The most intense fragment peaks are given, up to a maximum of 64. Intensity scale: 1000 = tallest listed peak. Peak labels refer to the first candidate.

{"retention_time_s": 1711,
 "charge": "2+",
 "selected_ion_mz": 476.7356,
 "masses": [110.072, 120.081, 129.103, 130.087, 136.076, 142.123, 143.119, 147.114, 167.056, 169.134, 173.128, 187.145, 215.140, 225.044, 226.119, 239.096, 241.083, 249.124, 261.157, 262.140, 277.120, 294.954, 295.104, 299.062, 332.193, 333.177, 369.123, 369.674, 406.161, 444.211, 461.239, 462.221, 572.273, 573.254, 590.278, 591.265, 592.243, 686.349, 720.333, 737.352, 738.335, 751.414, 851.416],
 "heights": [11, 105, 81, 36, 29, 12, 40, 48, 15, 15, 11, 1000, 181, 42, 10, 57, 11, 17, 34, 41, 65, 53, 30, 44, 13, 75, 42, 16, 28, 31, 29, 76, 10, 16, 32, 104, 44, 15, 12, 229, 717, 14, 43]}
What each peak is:
y1+ +K 147.114
y2+ +N[Deamidated] 262.140
y3+ +A 333.177
y4+ +E 462.221
y5+ +E 591.265
y6+ +F 738.335
y6++ 369.674
y7+ +L 851.416
b2+ +TL 215.140
y1-H2O+ 129.103
y1-NH3+ 130.087
y4-H2O+ 444.211
y5-H2O+ 573.254
y6-H2O+ 720.333
a2+ 187.145
internal-FE-CO 249.124
internal-FE 277.120
internal-FEE 406.161
Imm-F 120.081
Candidate: TLFEEAN[Deamidated]K
P(correct): 99%
Lower-ranked matches: none in contention
Elemental formula: C42H65N9O16; Monoisotopic mass: 951.4549 Da; Bonds covered: 7 of 7; Protein: Testis-expressed protein 9 (TEX9, Q8N6V9); Neutral mass: 951.457 Da

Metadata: The origin of the sample is Homo sapiens. The peptides result from digestion with trypsin. Ion dissociation was performed by HCD.